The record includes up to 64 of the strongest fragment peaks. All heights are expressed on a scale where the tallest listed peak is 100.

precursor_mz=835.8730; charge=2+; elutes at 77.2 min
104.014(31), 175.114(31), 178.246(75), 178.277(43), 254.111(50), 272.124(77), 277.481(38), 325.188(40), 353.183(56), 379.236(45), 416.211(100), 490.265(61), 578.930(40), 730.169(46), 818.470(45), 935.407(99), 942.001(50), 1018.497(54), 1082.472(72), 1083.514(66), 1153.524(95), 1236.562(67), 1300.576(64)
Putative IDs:
1) EAAVM(+15.99)AFGSIM(+15.99)DGPDK - fairly confident, 90%
Modified residues: oxidation on M5 and oxidation on M11 | Molecular formula: C70H111N17O26S2 | Calculated monoisotopic mass: 1669.7328 Da | Precursor error: -0.8 ppm | Share of listed intensity explained: 46% | Bond coverage: 6 of 15 | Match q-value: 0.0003 | Precursor neutral mass: 1669.731 Da
Fragment matches: {"y4": 416.21, "y9": 935.41, "y11": 1153.52, "b3": 272.12, "y10": 1082.47, "y12": 1300.58, "b4-18": 353.18, "b3-18": 254.11}

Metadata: Experimental condition: organism: Saccharomyces cerevisiae. Proteins were proteolysed with trypsin. Precursors were fragmented using HCD.